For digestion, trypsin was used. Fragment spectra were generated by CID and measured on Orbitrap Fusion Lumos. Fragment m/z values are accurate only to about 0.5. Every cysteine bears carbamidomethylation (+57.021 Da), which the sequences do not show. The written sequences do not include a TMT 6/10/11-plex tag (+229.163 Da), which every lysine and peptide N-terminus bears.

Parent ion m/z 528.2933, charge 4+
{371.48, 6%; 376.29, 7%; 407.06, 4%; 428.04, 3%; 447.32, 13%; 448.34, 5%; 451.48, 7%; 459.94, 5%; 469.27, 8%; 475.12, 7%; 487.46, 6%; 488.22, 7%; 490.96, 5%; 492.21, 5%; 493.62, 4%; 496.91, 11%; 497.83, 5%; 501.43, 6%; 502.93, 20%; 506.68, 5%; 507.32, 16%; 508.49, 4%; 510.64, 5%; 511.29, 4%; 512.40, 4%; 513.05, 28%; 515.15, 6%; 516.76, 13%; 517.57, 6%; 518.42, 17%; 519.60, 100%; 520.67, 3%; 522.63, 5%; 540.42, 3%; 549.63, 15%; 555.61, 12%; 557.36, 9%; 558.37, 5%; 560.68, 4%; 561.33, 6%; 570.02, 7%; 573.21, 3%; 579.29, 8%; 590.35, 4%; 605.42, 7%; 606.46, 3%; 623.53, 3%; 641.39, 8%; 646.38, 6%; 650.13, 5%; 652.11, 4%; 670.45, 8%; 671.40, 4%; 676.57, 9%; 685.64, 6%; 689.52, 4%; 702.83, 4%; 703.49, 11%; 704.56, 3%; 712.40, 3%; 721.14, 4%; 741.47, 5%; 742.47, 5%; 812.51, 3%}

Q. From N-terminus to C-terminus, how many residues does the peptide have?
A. Length: 16 residues.

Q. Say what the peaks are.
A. [(376.29, "y1"), (447.32, "y2"), (518.42, "y3"), (605.42, "y4"), (557.36, "b3"), (670.45, "b4"), (741.47, "b5"), (812.51, "b6"), (469.27, "b11+++"), (502.93, "b12+++"), (676.57, "y11-H2O++"), (555.61, "b8++ or b14+++"), (448.34, "y2 isotope"), (606.46, "y4 isotope"), (671.40, "b4 isotope")]

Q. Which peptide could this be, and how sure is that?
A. VVEIAACHSAHTSAAK
Confidence in the match: 0.99